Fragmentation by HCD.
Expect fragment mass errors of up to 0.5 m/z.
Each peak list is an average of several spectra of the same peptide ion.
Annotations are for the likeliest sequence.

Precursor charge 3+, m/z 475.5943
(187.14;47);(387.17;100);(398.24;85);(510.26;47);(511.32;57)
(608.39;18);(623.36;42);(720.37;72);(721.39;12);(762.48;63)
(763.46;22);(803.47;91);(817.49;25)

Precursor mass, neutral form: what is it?
A neutral mass of 1423.761 Da follows from (m/z − 1.00728) × 3.

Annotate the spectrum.
y3 (387.17), b3 (398.24), b4 (511.32), b5 (608.39), y6 (720.37), y6 iso1 (721.39), b7 (762.48), b7 iso1 (763.46), y7 (817.49)

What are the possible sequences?
FHILPPGIYPDR
How sure: 0.99